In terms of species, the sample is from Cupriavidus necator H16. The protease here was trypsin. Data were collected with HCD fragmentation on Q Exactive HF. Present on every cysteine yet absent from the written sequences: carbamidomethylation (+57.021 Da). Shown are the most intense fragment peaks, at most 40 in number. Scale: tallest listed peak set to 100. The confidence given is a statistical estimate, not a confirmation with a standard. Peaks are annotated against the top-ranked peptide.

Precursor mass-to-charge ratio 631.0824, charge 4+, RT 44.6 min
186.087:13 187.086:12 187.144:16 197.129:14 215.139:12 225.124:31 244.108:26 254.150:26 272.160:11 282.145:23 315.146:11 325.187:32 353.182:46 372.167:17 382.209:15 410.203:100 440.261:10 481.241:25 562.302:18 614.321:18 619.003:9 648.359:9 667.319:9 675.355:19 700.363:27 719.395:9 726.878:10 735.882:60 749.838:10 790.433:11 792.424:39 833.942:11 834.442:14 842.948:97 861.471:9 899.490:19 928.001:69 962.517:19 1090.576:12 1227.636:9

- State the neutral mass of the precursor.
  M = (m/z − 1.00728) × 4 = 2520.300 Da.

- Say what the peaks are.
  b5 410.203
y17++ 842.948
y19++ 928.001
y15++ 735.882
b4 353.182
y16++ 792.424
a4 325.187
b2 225.124
y14++ 700.363
int(WG) 244.108
a3 254.150
b6 481.241
b3 282.145
y10 962.517
y18++ 899.490
y12++ 614.321
y17+++ 562.302
int(GAWG) 372.167
int(IT-CO) 187.144
a5 382.209
a2 197.129
y17-NH3++ 834.442
int(GAG) 186.087
y11 1090.576
int(IT) 215.139
y17-H2O++ 833.942
int(GIT) 272.160
y8 790.433
int(GAW) 315.146
y15-H2O++ 726.878
y4 440.261
y6 648.359
y19+++ 619.003
b7 667.319
y9 861.471
y12 1227.636
y7 719.395

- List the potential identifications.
  [-17.0265]-QLGAGAWGITLATAHQTAAAHAHGVK, 99%

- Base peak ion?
  At m/z 410.203: b5, corresponding to the first 5 residues (QLGAG), charge 1+.

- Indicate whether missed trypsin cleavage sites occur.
  The peptide contains none.

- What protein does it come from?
  Amino acid aldolase or racemase (H16_B1211, Q0K1X3), residues 88 to 113.